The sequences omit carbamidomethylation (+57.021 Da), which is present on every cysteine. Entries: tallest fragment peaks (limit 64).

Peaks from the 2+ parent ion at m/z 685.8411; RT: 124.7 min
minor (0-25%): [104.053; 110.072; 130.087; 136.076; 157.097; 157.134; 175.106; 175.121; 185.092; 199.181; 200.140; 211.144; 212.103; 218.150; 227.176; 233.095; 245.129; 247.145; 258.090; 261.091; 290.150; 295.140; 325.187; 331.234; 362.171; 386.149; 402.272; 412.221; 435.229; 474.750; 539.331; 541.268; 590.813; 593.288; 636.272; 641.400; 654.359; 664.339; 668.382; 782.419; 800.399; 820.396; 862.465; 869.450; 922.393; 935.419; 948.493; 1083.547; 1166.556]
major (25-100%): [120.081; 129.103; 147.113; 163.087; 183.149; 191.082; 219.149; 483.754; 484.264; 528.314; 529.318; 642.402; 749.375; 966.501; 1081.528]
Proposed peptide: [Carbamyl]-FVDPSQDHALAK
Est. probability: 0.99
Share of listed intensity explained: 55%; Organism: Homo sapiens; Order taken from the database: none
Marked peaks:
b1+: 191.082
y9++: 483.754
y9+: 966.501
imm(F): 120.081
a1+: 163.087
y1-H2O+: 129.103
y10+: 1081.528
y1+: 147.113
y8+: 869.450
y1-NH3+: 130.087
y5+: 539.331
b2+: 290.150
y10++: 541.268
y2+: 218.150
int(PSQDHA): 636.272
int(PS): 185.092
imm(H): 110.072
int(PS-CO): 157.097
y9-H2O++: 474.750
y9-H2O+: 948.493
y6+: 654.359
y7+: 782.419
y3+: 331.234
y8++: 435.229
y4+: 402.272
y2-H2O+: 200.140

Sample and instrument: The specimen is from Homo sapiens. Recorded for this sample: material: cell line; strain: KURAMOCHI. For digestion, trypsin was used. The technique used to fragment the peptides was HCD.